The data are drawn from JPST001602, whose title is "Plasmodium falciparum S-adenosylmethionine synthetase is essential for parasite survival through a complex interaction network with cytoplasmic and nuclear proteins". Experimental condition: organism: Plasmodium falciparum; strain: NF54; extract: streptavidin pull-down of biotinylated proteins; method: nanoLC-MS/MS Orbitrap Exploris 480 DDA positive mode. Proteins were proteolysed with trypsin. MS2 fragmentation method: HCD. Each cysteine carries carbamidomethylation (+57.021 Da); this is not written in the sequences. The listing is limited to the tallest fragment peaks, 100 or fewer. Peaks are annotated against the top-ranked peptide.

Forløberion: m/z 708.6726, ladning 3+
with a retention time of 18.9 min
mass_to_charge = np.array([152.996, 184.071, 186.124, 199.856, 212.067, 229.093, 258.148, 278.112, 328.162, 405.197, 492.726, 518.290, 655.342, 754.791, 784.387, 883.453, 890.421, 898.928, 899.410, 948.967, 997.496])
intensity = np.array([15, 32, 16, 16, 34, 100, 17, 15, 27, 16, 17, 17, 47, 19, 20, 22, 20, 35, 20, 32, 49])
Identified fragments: 405.197 = y3; 655.342 = y5; 883.453 = y7; 997.496 = y8; 784.387 = y13²⁺; 898.928 = y15²⁺; 229.093 = b2; 328.162 = b3; 258.148 = y2-H2O; 212.067 = b2-NH3
Peptide matches: {"NNVDNNKDNVNDLHIEEK": "high"}
Modifications: none; Chemical formula: C86H138N28O35; Calculated monoisotopic mass: 2122.9879 Da; Mass error: +3.8 ppm; Measured neutral mass: 2122.996 Da; Order not shown by the fragments: D4-N5, N6-V10, D12-L13, H14-I15, E16-K18